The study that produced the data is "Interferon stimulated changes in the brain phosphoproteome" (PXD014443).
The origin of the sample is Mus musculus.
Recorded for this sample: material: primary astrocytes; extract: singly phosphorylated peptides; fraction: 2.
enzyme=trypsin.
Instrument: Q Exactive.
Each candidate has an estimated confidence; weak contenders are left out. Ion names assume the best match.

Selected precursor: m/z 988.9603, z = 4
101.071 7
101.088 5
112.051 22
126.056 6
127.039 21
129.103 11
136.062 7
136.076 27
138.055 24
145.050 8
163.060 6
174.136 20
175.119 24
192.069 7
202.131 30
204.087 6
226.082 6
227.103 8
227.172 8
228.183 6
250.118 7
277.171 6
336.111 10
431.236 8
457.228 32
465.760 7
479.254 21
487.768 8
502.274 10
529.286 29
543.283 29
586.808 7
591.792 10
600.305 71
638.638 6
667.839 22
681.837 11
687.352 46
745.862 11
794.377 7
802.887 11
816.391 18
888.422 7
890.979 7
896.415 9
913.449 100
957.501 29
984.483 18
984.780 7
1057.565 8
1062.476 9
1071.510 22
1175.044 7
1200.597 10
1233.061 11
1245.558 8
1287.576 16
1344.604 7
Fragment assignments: 175.119 = y1 | 431.236 = y3 | 502.274 = y4 | 687.352 = y6 | 816.391 = y7 | 913.449 = y8 | 457.228 = y8^2 | 984.483 = y9 | 1071.510 = y10 | 1344.604 = y13 | 1175.044 = y21^2 | 202.131 = b1 | 957.501 = b7 | 479.254 = b7^2 | 543.283 = b8^2 | 600.305 = b9^2 | 681.837 = b10^2 | 745.862 = b11^2 | 802.887 = b12^2 | 896.415 = y8-17 | 591.792 = b9-17^2 | 794.377 = b12-17^2 | 174.136 = a1 | 227.103 = PE internal | 101.071 = immonium Q | 136.076 = immonium Y
Leading candidate: (itraq4)-GPPRNYQQNYQNSESGEK(itraq4)NEGSESAPEGQAQQR
Confidence: firm
PTMs: an iTRAQ 4-plex tag on the N-terminus and an iTRAQ 4-plex tag on K18
Precursor mass error: -2.3 ppm
Matched intensity: 65%
Bond coverage: 16 of 32
Species: Mus musculus
Order taken from the database: P2-Q7, S13-E20, G21-E23, G28-Q29